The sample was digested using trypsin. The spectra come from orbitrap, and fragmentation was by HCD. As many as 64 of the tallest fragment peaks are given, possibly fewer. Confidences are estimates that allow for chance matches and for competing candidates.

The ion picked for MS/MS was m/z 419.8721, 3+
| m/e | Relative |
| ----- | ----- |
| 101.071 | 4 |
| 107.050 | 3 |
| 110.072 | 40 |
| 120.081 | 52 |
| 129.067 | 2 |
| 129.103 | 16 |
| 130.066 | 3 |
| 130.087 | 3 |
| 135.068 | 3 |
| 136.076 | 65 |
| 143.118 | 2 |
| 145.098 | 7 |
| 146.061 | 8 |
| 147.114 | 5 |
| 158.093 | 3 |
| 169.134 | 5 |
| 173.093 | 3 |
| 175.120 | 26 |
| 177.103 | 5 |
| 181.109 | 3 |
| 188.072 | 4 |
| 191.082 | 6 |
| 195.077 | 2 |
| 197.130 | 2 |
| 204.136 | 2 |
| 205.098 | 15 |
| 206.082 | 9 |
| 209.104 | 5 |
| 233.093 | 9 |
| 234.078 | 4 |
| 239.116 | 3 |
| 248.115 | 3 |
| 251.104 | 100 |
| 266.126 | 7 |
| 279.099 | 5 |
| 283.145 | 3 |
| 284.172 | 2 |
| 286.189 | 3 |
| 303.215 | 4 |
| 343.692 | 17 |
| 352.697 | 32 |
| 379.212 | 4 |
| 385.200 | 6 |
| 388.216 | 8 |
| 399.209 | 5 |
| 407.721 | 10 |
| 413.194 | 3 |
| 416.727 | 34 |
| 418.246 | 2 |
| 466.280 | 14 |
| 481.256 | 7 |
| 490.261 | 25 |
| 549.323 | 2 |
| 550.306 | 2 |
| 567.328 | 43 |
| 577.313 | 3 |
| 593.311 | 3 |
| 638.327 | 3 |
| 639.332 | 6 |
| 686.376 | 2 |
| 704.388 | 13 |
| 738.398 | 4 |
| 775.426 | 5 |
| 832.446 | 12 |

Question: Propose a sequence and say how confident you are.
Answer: {"DYFGAHTYKR": 0.99}

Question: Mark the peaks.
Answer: internal-GA-CO 101.071, immonium H 110.072, immonium F 120.081, internal-GA 129.067, immonium Y 136.076, y1-NH3 158.093, y1 175.120, internal-FG-CO 177.103, internal-AH-CO 181.109, internal-FG 205.098, internal-AH 209.104, internal-HT 239.116, a2 251.104, internal-GAH 266.126, b2 279.099, y2-NH3 286.189, y2 303.215, y5-H2O++ 343.692, y5++ 352.697, y6-H2O++ 379.212, y6++ 388.216, y7-H2O++ 407.721, internal-FGAH 413.194, y7++ 416.727, y3 466.280, y8-H2O++ 481.256, y8++ 490.261, y4-H2O 549.323, y4-NH3 550.306, y4 567.328, y5-H2O 686.376, y5 704.388, y6 775.426, y7 832.446